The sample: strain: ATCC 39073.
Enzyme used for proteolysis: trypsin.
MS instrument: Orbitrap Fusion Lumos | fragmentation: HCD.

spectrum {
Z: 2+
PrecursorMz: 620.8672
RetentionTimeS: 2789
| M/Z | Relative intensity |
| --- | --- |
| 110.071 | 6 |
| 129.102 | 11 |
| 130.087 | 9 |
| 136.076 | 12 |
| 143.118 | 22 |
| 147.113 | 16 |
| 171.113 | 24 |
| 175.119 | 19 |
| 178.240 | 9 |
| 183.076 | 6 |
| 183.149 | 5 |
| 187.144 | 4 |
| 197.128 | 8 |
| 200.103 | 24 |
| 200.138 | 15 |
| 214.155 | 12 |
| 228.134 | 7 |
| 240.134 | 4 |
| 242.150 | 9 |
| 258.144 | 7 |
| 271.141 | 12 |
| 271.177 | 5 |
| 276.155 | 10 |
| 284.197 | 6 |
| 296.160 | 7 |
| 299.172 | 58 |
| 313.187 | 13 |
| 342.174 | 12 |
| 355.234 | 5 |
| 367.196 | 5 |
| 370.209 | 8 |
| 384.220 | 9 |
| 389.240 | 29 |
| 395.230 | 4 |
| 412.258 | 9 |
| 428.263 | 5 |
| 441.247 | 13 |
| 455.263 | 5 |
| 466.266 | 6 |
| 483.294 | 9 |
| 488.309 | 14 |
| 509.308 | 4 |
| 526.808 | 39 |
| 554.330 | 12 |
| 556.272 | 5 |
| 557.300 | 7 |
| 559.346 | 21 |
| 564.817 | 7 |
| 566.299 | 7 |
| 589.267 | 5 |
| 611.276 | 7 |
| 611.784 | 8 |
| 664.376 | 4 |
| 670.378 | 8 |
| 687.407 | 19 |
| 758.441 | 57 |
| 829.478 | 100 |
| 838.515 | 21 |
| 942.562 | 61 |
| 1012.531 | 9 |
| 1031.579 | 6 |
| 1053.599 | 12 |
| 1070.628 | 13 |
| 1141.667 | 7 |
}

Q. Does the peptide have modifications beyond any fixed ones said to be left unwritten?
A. No, there is none to report.

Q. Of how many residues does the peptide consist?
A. It has 12 residues.

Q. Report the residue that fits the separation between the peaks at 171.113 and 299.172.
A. The peaks are 128.059 apart, matching glutamine (Q) with residue mass 128.059.

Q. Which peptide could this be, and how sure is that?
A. VAQLAAQAVLEK
Chance of being right: 0.99
Not ruled out: none in contention

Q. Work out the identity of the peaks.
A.
m/z 129.102: y1-H2O
m/z 130.087: y1-NH3
m/z 143.118: a2
m/z 147.113: y1
m/z 171.113: b2
m/z 200.103: int. AQ
m/z 214.155: int. QL-CO
m/z 242.150: int. QL
m/z 258.144: y2-H2O
m/z 271.141: int. AAQ
m/z 271.177: a3
m/z 276.155: y2
m/z 284.197: int. AVL
m/z 299.172: b3
m/z 313.187: int. AQL
m/z 370.209: int. AQAV
m/z 389.240: y3
m/z 395.230: b4-NH3
m/z 412.258: b4
m/z 466.266: b5-NH3
m/z 483.294: b5
m/z 488.309: y4
m/z 526.808: y10-H2O^2
m/z 554.330: b6
m/z 559.346: y5
m/z 664.376: b7-H2O
m/z 670.378: y6-NH3
m/z 687.407: y6
m/z 758.441: y7
m/z 829.478: y8
m/z 942.562: y9
m/z 1053.599: y10-NH3
m/z 1070.628: y10
m/z 1141.667: y11